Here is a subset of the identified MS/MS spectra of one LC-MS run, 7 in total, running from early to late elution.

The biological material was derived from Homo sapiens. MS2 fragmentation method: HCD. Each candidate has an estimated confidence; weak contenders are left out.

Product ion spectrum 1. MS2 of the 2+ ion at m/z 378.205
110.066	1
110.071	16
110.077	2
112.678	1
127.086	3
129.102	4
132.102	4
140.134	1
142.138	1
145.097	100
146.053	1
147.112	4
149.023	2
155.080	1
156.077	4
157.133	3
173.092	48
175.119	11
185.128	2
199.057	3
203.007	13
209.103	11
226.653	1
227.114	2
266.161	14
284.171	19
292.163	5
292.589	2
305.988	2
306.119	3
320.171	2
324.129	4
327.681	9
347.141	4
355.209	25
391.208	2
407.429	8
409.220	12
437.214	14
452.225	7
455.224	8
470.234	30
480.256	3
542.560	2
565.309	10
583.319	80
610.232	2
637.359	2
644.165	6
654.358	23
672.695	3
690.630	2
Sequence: TALDAHK
Probability: 99%
Chemical formula: C32H54N10O11
Calculated monoisotopic mass: 754.3974 Da
Explained intensity: 79%
Fragment ions:
110.066	1 [unknown]
110.071	16 [H immonium]
110.077	2 [unknown]
112.678	1 [unknown]
127.086	3 [unknown]
129.102	4 [y(1)-H2O]
132.102	4 [unknown]
140.134	1 [unknown]
142.138	1 [unknown]
145.097	100 [a(2)]
146.053	1 [unknown]
147.112	4 [y(1)]
149.023	2 [unknown]
155.080	1 [b(2)-H2O]
156.077	4 [unknown]
157.133	3 [internal AL-CO]
173.092	48 [b(2)]
175.119	11 [unknown]
185.128	2 [internal AL]
199.057	3 [unknown]
203.007	13 [unknown]
209.103	11 [internal AH]
226.653	1 [unknown]
227.114	2 [unknown]
266.161	14 [y(2)-H2O]
284.171	19 [y(2)]
292.163	5 [y(5)^2]
292.589	2 [unknown]
305.988	2 [unknown]
306.119	3 [unknown]
320.171	2 [unknown]
324.129	4 [internal DAH]
327.681	9 [y(6)^2]
347.141	4 [unknown]
355.209	25 [y(3)]
391.208	2 [unknown]
407.429	8 [unknown]
409.220	12 [unknown]
437.214	14 [internal LDAH]
452.225	7 [y(4)-H2O]
455.224	8 [unknown]
470.234	30 [y(4)]
480.256	3 [unknown]
542.560	2 [unknown]
565.309	10 [y(5)-H2O]
583.319	80 [y(5)]
610.232	2 [unknown]
637.359	2 [unknown]
644.165	6 [unknown]
654.358	23 [y(6)]
672.695	3 [unknown]
690.630	2 [unknown]

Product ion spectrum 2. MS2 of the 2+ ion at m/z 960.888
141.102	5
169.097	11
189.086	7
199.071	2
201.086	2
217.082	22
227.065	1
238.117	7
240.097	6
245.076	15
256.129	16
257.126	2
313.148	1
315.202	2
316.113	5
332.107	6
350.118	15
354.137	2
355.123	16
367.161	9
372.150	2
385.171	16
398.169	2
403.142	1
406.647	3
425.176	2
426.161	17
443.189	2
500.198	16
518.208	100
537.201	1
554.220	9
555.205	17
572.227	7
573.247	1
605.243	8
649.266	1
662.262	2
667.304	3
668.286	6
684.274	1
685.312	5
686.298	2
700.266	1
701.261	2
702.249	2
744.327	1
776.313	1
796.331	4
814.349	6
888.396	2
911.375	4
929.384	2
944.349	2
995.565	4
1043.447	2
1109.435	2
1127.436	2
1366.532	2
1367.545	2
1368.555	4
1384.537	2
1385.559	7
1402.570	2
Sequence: QQDAEIEDNTNGSPASED at M+1
Probability: 90%
Chemical formula: C74H114N22O38
Calculated monoisotopic mass: 1918.7664 Da
Explained intensity: 88%
Fragment ions:
141.102	5 [internal PA-CO]
169.097	11 [internal PA]
189.086	7 [internal SE-CO]
199.071	2 [internal SE-H2O]
201.086	2 [internal AE]
217.082	22 [internal SE]
227.065	1 [unknown]
238.117	7 [internal SPA-H2O]
240.097	6 [b(2)-NH3]
245.076	15 [y(2)-H2O]
256.129	16 [internal SPA]
257.126	2 [b(2)]
313.148	1 [internal GSPA]
315.202	2 [unknown]
316.113	5 [internal DAE]
332.107	6 [y(3)-H2O]
350.118	15 [y(3)]
354.137	2 [b(3)-H2O]
355.123	16 [b(3)-NH3]
367.161	9 [unknown]
372.150	2 [b(3)]
385.171	16 [internal PASE]
398.169	2 [unknown]
403.142	1 [y(4)-H2O]
406.647	3 [unknown]
425.176	2 [b(4)-H2O]
426.161	17 [b(4)-NH3]
443.189	2 [b(4)]
500.198	16 [y(5)-H2O]
518.208	100 [y(5)]
537.201	1 [unknown]
554.220	9 [b(5)-H2O]
555.205	17 [b(5)-NH3]
572.227	7 [b(5)]
573.247	1 [unknown]
605.243	8 [y(6)]
649.266	1 [unknown]
662.262	2 [y(7)]
667.304	3 [b(6)-H2O]
668.286	6 [b(6)-NH3]
684.274	1 [unknown]
685.312	5 [b(6)]
686.298	2 [unknown]
700.266	1 [unknown]
701.261	2 [unknown]
702.249	2 [unknown]
744.327	1 [unknown]
776.313	1 [y(8)]
796.331	4 [unknown]
814.349	6 [b(7)]
888.396	2 [unknown]
911.375	4 [b(8)-H2O]
929.384	2 [b(8)]
944.349	2 [unknown]
995.565	4 [unknown]
1043.447	2 [b(9)]
1109.435	2 [unknown]
1127.436	2 [b(10)-NH3]
1366.532	2 [unknown]
1367.545	2 [unknown]
1368.555	4 [unknown]
1384.537	2 [b(13)-H2O]
1385.559	7 [b(13)-NH3]
1402.570	2 [b(13)]

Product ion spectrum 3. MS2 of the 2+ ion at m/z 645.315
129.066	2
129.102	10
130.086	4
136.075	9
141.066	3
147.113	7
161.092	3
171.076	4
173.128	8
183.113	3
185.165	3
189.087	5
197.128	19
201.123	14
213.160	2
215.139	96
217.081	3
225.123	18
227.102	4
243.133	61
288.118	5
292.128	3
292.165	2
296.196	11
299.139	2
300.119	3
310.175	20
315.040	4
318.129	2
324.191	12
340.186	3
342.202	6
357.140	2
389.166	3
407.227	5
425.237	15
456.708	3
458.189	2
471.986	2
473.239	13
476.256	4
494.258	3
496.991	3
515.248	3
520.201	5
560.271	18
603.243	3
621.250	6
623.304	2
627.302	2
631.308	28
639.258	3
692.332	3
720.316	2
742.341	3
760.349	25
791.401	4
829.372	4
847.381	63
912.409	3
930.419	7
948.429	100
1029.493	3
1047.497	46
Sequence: ELVTSEASYYK
Probability: 99%
Chemical formula: C58H88N12O21
Calculated monoisotopic mass: 1288.6187 Da
Explained intensity: 85%
Fragment ions:
129.066	2 [unknown]
129.102	10 [y(1)-H2O]
130.086	4 [y(1)-NH3]
136.075	9 [Y immonium]
141.066	3 [unknown]
147.113	7 [y(1)]
161.092	3 [internal TS-CO]
171.076	4 [internal TS-H2O]
173.128	8 [internal VT-CO]
183.113	3 [internal VT-H2O]
185.165	3 [internal LV-CO]
189.087	5 [internal TS]
197.128	19 [unknown]
201.123	14 [internal VT]
213.160	2 [internal LV]
215.139	96 [a(2)]
217.081	3 [internal SE]
225.123	18 [b(2)-H2O]
227.102	4 [unknown]
243.133	61 [b(2)]
288.118	5 [internal SEA]
292.128	3 [unknown]
292.165	2 [y(2)-H2O]
296.196	11 [unknown]
299.139	2 [unknown]
300.119	3 [internal TSE-H2O]
310.175	20 [y(2)]
315.040	4 [unknown]
318.129	2 [internal TSE]
324.191	12 [b(3)-H2O]
340.186	3 [unknown]
342.202	6 [b(3)]
357.140	2 [unknown]
389.166	3 [internal TSEA]
407.227	5 [unknown]
425.237	15 [b(4)-H2O]
456.708	3 [unknown]
458.189	2 [unknown]
471.986	2 [unknown]
473.239	13 [y(3)]
476.256	4 [unknown]
494.258	3 [unknown]
496.991	3 [unknown]
515.248	3 [y(9)-H2O^2]
520.201	5 [unknown]
560.271	18 [y(4)]
603.243	3 [unknown]
621.250	6 [unknown]
623.304	2 [unknown]
627.302	2 [unknown]
631.308	28 [y(5)]
639.258	3 [unknown]
692.332	3 [unknown]
720.316	2 [unknown]
742.341	3 [y(6)-H2O]
760.349	25 [y(6)]
791.401	4 [unknown]
829.372	4 [y(7)-H2O]
847.381	63 [y(7)]
912.409	3 [unknown]
930.419	7 [y(8)-H2O]
948.429	100 [y(8)]
1029.493	3 [y(9)-H2O]
1047.497	46 [y(9)]

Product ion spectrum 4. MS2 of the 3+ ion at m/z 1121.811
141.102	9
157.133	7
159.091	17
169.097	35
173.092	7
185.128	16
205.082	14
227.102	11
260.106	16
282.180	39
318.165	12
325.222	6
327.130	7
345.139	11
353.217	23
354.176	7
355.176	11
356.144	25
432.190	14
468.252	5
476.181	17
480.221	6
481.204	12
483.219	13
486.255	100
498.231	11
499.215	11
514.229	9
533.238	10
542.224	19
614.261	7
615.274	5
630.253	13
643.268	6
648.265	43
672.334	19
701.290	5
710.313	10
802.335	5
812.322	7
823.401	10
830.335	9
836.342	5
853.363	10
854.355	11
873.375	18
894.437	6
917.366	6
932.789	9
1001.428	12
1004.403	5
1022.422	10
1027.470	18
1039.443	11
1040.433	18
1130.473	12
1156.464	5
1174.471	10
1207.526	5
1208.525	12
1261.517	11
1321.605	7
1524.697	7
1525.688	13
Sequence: TAMQTDPGAQEMSESSSTPGNGATPEEWPALAD
Probability: 90%
Chemical formula: C138H211N37O57S2
Calculated monoisotopic mass: 3362.4191 Da
Explained intensity: 62%
Fragment ions:
141.102	9 [unknown]
157.133	7 [unknown]
159.091	17 [W immonium]
169.097	35 [unknown]
173.092	7 [b(2)]
185.128	16 [unknown]
205.082	14 [y(2)]
227.102	11 [unknown]
260.106	16 [unknown]
282.180	39 [internal PAL]
318.165	12 [y(3)]
325.222	6 [unknown]
327.130	7 [internal QTD-H2O]
345.139	11 [internal QTD]
353.217	23 [internal PALA]
354.176	7 [internal PGAQ]
355.176	11 [internal WPA]
356.144	25 [internal PEE]
432.190	14 [b(4)]
468.252	5 [unknown]
476.181	17 [internal MQTD]
480.221	6 [unknown]
481.204	12 [unknown]
483.219	13 [internal PGAQE]
486.255	100 [y(5)]
498.231	11 [internal PGNGAT]
499.215	11 [unknown]
514.229	9 [unknown]
533.238	10 [b(5)]
542.224	19 [internal PEEW]
614.261	7 [internal PGAQEM]
615.274	5 [unknown]
630.253	13 [b(6)-H2O]
643.268	6 [unknown]
648.265	43 [b(6)]
672.334	19 [y(6)]
701.290	5 [unknown]
710.313	10 [internal PEEWPA]
802.335	5 [b(8)]
812.322	7 [unknown]
823.401	10 [unknown]
830.335	9 [unknown]
836.342	5 [unknown]
853.363	10 [unknown]
854.355	11 [unknown]
873.375	18 [b(9)]
894.437	6 [unknown]
917.366	6 [unknown]
932.789	9 [unknown]
1001.428	12 [b(10)]
1004.403	5 [unknown]
1022.422	10 [unknown]
1027.470	18 [y(9)]
1039.443	11 [unknown]
1040.433	18 [unknown]
1130.473	12 [b(11)]
1156.464	5 [unknown]
1174.471	10 [unknown]
1207.526	5 [unknown]
1208.525	12 [unknown]
1261.517	11 [b(12)]
1321.605	7 [unknown]
1524.697	7 [y(15)]
1525.688	13 [unknown]

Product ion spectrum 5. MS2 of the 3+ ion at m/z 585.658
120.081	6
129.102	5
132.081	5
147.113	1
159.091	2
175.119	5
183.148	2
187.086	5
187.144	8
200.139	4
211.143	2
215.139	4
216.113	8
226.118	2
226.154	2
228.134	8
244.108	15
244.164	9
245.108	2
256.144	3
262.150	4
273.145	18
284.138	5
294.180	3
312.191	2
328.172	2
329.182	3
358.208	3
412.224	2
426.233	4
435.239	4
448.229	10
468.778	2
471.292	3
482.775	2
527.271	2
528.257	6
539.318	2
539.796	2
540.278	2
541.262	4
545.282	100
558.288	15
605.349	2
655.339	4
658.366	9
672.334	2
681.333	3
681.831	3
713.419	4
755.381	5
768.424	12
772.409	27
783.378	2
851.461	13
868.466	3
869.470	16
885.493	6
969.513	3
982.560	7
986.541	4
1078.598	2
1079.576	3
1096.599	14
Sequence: KSVNEPLTLNIPWSR at M+1
Probability: 90%
Chemical formula: C79H128N22O23
Calculated monoisotopic mass: 1752.9523 Da
Explained intensity: 80%
Fragment ions:
120.081	6 [unknown]
129.102	5 [unknown]
132.081	5 [unknown]
147.113	1 [unknown]
159.091	2 [W immonium]
175.119	5 [y(1)]
183.148	2 [internal PL-CO]
187.086	5 [unknown]
187.144	8 [internal LT-CO]
200.139	4 [internal LN-CO]
211.143	2 [internal PL]
215.139	4 [internal LT]
216.113	8 [unknown]
226.118	2 [unknown]
226.154	2 [unknown]
228.134	8 [internal LN]
244.108	15 [unknown]
244.164	9 [unknown]
245.108	2 [unknown]
256.144	3 [internal PW-CO]
262.150	4 [y(2)]
273.145	18 [y(4)^2]
284.138	5 [internal PW]
294.180	3 [internal PLT-H2O]
312.191	2 [internal PLT]
328.172	2 [b(6)^2]
329.182	3 [internal TLN]
358.208	3 [unknown]
412.224	2 [unknown]
426.233	4 [b(8)-H2O^2]
435.239	4 [b(8)^2]
448.229	10 [y(3)]
468.778	2 [unknown]
471.292	3 [unknown]
482.775	2 [b(9)-H2O^2]
527.271	2 [y(4)-H2O]
528.257	6 [y(4)-NH3]
539.318	2 [internal PLTLN]
539.796	2 [b(10)-H2O^2]
540.278	2 [b(5)-H2O]
541.262	4 [b(5)-NH3]
545.282	100 [y(4)]
558.288	15 [b(5)]
605.349	2 [b(11)^2]
655.339	4 [b(6)]
658.366	9 [y(5)]
672.334	2 [unknown]
681.333	3 [unknown]
681.831	3 [unknown]
713.419	4 [unknown]
755.381	5 [y(6)-NH3]
768.424	12 [b(7)]
772.409	27 [y(6)]
783.378	2 [unknown]
851.461	13 [b(8)-H2O]
868.466	3 [y(7)-NH3]
869.470	16 [b(8)]
885.493	6 [y(7)]
969.513	3 [y(8)-NH3]
982.560	7 [b(9)]
986.541	4 [y(8)]
1078.598	2 [unknown]
1079.576	3 [b(10)-NH3]
1096.599	14 [b(10)]

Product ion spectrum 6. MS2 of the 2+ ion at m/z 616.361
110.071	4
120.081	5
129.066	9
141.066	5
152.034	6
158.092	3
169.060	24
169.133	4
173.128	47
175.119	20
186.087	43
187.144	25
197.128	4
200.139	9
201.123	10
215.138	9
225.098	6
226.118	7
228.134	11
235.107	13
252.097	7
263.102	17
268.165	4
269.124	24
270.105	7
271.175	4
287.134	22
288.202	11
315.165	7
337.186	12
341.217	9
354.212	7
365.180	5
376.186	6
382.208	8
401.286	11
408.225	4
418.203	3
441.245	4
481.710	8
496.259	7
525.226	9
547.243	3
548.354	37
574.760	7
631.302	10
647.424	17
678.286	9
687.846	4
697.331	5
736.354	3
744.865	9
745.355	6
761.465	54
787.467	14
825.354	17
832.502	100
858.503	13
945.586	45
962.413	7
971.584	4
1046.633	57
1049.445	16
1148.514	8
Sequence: GQTLANVFILR
Probability: 99%
Chemical formula: C56H94N16O15
Calculated monoisotopic mass: 1230.7085 Da
Explained intensity: 59%
Fragment ions:
110.071	4 [unknown]
120.081	5 [F immonium]
129.066	9 [unknown]
141.066	5 [unknown]
152.034	6 [unknown]
158.092	3 [a(2)]
169.060	24 [b(2)-NH3]
169.133	4 [unknown]
173.128	47 [unknown]
175.119	20 [y(1)]
186.087	43 [b(2)]
187.144	25 [internal TL-CO]
197.128	4 [internal TL-H2O]
200.139	9 [unknown]
201.123	10 [unknown]
215.138	9 [internal TL]
225.098	6 [unknown]
226.118	7 [unknown]
228.134	11 [unknown]
235.107	13 [unknown]
252.097	7 [unknown]
263.102	17 [unknown]
268.165	4 [unknown]
269.124	24 [b(3)-H2O]
270.105	7 [b(3)-NH3]
271.175	4 [y(2)-NH3]
287.134	22 [b(3)]
288.202	11 [y(2)]
315.165	7 [unknown]
337.186	12 [unknown]
341.217	9 [unknown]
354.212	7 [unknown]
365.180	5 [unknown]
376.186	6 [unknown]
382.208	8 [b(4)-H2O]
401.286	11 [y(3)]
408.225	4 [unknown]
418.203	3 [unknown]
441.245	4 [unknown]
481.710	8 [unknown]
496.259	7 [unknown]
525.226	9 [unknown]
547.243	3 [unknown]
548.354	37 [y(4)]
574.760	7 [unknown]
631.302	10 [unknown]
647.424	17 [y(5)]
678.286	9 [unknown]
687.846	4 [unknown]
697.331	5 [unknown]
736.354	3 [unknown]
744.865	9 [unknown]
745.355	6 [unknown]
761.465	54 [y(6)]
787.467	14 [unknown]
825.354	17 [unknown]
832.502	100 [y(7)]
858.503	13 [unknown]
945.586	45 [y(8)]
962.413	7 [unknown]
971.584	4 [unknown]
1046.633	57 [y(9)]
1049.445	16 [unknown]
1148.514	8 [unknown]

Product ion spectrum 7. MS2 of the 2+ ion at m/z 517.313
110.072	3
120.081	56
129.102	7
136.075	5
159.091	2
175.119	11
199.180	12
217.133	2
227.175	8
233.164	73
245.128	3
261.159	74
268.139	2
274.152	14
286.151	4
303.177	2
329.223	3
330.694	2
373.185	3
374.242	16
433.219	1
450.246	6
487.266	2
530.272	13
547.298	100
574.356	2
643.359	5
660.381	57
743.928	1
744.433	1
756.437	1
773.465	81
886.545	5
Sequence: FLILPFQR
Probability: 98%
Chemical formula: C52H80N12O10
Calculated monoisotopic mass: 1032.6120 Da
Explained intensity: 95%
Fragment ions:
110.072	3 [unknown]
120.081	56 [F immonium]
129.102	7 [unknown]
136.075	5 [unknown]
159.091	2 [unknown]
175.119	11 [y(1)]
199.180	12 [internal LI-CO]
217.133	2 [internal PF-CO]
227.175	8 [internal LI]
233.164	73 [a(2)]
245.128	3 [internal PF]
261.159	74 [b(2)]
268.139	2 [unknown]
274.152	14 [y(4)^2]
286.151	4 [y(2)-NH3]
303.177	2 [y(2)]
329.223	3 [unknown]
330.694	2 [y(5)^2]
373.185	3 [internal PFQ]
374.242	16 [b(3)]
433.219	1 [y(3)-NH3]
450.246	6 [y(3)]
487.266	2 [unknown]
530.272	13 [y(4)-NH3]
547.298	100 [y(4)]
574.356	2 [unknown]
643.359	5 [y(5)-NH3]
660.381	57 [y(5)]
743.928	1 [unknown]
744.433	1 [unknown]
756.437	1 [y(6)-NH3]
773.465	81 [y(6)]
886.545	5 [y(7)]